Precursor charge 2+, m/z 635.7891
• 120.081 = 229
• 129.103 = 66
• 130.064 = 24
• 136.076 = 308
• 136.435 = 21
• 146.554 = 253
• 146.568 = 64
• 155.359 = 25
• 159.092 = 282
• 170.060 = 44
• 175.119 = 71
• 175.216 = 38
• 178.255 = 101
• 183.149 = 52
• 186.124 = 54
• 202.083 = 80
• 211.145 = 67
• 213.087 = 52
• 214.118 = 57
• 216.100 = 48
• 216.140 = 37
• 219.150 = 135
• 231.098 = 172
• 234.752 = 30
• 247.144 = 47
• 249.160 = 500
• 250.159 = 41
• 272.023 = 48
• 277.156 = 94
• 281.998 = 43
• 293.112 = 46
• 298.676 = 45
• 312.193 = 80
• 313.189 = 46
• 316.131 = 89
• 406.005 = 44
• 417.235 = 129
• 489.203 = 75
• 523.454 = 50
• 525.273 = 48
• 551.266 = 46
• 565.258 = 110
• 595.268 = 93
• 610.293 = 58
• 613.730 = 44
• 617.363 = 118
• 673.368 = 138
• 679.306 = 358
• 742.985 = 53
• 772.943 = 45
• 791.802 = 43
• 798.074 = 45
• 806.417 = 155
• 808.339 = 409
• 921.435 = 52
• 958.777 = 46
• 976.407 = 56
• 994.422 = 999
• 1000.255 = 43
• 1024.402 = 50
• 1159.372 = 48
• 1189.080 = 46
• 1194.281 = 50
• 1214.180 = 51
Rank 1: YIWENSSSER 99%
Intensity explained: 50%
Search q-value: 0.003
Protein: Small ribosomal subunit protein mS35 (MRPS35, P82673)
Location: 251-260
Stretches of unproven order: Y1-I2, S6-E9
Ions assigned:
mz,ion
175.119,y1
565.258,y5
679.306,y6
808.339,y7
994.422,y8
277.156,b2
976.407,y8-H2O
489.203,y8-NH3++
249.160,a2
202.083,int NS
316.131,int WE
136.076,imm Y
159.092,imm W

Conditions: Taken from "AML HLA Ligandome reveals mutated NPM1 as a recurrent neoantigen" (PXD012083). Sample from Homo sapiens. Experimental condition: clinical group: acute myeloid leukemia; extract: HLA-bound peptides (immunoprecipitation). Digestion: none; peptides measured without protease treatment. Note that fragmentation was by HCD.